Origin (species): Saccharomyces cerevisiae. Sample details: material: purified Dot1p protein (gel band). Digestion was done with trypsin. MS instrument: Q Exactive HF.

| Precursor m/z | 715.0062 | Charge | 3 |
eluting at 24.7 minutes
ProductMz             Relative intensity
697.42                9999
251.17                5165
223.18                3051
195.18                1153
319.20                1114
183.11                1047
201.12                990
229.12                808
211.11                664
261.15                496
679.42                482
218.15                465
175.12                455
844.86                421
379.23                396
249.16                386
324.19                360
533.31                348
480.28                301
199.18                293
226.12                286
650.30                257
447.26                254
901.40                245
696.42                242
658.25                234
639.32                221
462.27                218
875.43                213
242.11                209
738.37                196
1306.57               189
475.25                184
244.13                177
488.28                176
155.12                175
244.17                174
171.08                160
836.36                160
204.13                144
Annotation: y2 (261.15) | y4 (488.28) | y6 (738.37) | y7 (875.43) | y11 (1306.57) | y15^2 (844.86) | y16^2 (901.40) | b2 (229.12) | y2-NH3 (244.13) | y15-NH3^2 (836.36) | b2-H2O (211.11) | b3-H2O (324.19) | a2 (201.12)
Candidate sequences:
- (ac)-SVIISGTHSDNDHSYNINK	40%
- another sequence or form	60%
Neutral mass: 2141.997 Da